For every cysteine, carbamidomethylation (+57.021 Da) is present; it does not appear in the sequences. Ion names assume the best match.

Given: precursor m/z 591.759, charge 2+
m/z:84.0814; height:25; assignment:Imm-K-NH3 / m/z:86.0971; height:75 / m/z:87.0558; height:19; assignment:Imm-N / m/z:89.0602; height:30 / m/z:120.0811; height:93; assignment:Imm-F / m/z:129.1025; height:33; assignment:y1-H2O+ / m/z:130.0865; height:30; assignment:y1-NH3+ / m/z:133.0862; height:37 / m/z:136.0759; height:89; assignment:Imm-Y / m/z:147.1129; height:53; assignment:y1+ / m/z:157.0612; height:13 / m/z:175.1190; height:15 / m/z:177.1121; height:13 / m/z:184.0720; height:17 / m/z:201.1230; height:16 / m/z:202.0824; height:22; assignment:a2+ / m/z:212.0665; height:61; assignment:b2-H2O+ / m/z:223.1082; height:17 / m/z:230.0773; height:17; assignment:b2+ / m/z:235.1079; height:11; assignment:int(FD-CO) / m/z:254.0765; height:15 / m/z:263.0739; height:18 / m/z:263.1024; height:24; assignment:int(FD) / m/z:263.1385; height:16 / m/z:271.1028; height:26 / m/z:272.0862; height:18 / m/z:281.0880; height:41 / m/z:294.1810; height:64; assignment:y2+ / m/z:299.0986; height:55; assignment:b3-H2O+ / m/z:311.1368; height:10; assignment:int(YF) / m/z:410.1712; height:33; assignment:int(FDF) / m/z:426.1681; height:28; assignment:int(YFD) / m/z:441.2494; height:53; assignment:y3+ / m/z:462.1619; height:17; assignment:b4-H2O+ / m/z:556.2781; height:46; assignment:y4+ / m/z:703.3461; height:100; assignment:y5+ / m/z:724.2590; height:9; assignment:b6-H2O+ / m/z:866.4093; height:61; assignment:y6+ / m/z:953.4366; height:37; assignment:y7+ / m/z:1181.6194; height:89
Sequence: (fo)-NSSYFDFFK (90%)
Modified residues: formylation on the N-terminus
Theoretical neutral mass: 1181.5029 Da
Bond coverage: 7 of 8
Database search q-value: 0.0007
Residues the ladder does not order: N1-S2

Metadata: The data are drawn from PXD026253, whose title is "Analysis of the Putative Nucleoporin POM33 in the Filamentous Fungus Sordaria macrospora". Origin (species): Sordaria macrospora. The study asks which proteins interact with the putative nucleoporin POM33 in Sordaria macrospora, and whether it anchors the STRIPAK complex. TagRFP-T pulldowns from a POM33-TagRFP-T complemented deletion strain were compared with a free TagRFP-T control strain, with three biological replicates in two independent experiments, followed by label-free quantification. Conditions of this sample: material: mycelium; medium: biomalt maize medium (BMM), liquid; time: 3 days growth; extract: anti-TagRFP-T pulldown, in-gel tryptic digest. The proteins had been digested by trypsin. MS/MS acquired on Q Exactive HF. These are deconvoluted peaks, so an ion of higher charge, the precursor included, can appear at its 1+ m/z.